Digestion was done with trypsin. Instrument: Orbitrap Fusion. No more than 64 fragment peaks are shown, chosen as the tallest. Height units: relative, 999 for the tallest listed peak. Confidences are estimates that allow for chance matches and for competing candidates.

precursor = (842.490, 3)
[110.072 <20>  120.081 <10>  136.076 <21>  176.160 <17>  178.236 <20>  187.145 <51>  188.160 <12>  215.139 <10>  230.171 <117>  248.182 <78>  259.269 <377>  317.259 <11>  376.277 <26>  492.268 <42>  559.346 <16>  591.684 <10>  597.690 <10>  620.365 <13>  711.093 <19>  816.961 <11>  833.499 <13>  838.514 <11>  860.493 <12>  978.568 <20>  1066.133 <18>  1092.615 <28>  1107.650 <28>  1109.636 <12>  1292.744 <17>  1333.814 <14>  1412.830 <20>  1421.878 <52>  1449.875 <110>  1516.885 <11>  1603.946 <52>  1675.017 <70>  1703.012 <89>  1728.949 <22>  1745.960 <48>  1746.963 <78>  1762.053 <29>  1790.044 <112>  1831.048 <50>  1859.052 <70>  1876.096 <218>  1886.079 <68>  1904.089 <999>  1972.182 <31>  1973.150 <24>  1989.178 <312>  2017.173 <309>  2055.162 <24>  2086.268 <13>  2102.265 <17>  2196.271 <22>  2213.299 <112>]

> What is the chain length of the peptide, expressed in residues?
The peptide is 16 residues long.

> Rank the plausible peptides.
* (tmt)-FDK(tmt)ENK(tmt)PGVSNLLTIY - 0.99

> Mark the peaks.
immonium F 120.081
immonium Y 136.076
int LT-CO 187.145
int LT 215.139
intact tag 230.171
b2 492.268
b4 978.568
b5 1092.615
b14-NH3 2+ 1107.650
a6 1421.878
b6 1449.875
b8 1603.946
a9 1675.017
b9 1703.012
a10 1762.053
b10 1790.044
a11 1876.096
b11-H2O 1886.079
b11 1904.089
a12 1989.178
b12 2017.173
b14-H2O 2213.299

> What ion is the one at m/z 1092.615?
Ion: b5. m/z: 1092.615. Corresponds to the first 5 residues (FDKEN), charge 1+.